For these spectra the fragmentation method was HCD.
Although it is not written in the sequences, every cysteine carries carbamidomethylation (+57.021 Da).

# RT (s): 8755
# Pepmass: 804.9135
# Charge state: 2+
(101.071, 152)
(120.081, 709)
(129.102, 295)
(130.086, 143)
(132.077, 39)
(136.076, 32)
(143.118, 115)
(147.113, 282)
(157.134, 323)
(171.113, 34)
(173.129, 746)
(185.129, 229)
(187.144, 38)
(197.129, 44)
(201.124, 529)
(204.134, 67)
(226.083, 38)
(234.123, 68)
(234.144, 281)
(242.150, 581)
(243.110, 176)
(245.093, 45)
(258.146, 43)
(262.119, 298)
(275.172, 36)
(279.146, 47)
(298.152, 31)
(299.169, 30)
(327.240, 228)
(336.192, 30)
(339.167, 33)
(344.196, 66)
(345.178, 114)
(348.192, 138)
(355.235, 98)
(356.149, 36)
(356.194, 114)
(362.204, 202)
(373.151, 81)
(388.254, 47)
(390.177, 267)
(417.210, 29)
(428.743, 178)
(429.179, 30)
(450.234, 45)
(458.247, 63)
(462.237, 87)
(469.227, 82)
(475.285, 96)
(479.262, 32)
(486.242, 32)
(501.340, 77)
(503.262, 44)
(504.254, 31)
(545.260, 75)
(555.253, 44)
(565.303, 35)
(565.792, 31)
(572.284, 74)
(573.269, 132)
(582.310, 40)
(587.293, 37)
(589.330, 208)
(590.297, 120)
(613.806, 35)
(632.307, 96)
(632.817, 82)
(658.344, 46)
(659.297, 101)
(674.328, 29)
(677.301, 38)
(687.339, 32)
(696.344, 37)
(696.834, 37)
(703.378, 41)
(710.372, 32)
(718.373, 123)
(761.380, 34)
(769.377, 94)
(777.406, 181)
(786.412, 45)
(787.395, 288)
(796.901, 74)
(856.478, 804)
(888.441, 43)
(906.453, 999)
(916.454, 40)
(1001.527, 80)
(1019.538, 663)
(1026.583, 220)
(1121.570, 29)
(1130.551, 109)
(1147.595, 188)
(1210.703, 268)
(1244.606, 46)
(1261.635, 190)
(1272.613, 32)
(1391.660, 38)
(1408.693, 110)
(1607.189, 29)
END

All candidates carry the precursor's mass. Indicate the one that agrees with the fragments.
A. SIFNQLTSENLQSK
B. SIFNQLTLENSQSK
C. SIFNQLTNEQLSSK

The answer is SIFNQLTSENLQSK, option A. b and y ions with a match: 15 for A, 13 for B and 12 for C.

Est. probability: 99%
Fragment assignments: y1 +K at 147.113, y2 +S at 234.144, y3 +Q at 362.204, y4 +L at 475.285, y5 +N at 589.330, y6 +E at 718.373, y8 +TS at 906.453, y9 +L at 1019.538, y10 +Q at 1147.595, y11 +N at 1261.635, b2 +SI at 201.124, b3 +F at 348.192, b4 +N at 462.237, b5 +Q at 590.297, b6 +L at 703.378, y1-18 at 129.102, y1-17 at 130.086, y3-18 at 344.196, y3-17 at 345.178, y8-18 at 888.441, y9-18 at 1001.527, y10-17^2 at 565.792, y11-17 at 1244.606, y12-17^2 at 696.344, b5-18 at 572.284, b5-17 at 573.269, b7-18 at 786.412, b7-17 at 787.395, a2 at 173.129, internal FN-28 at 234.123, internal QL at 242.150, internal NQ at 243.110, internal FN at 262.119, internal NQL at 356.194, internal FNQ at 390.177, internal IFNQ at 503.262, imm. Q at 101.071, imm. F at 120.081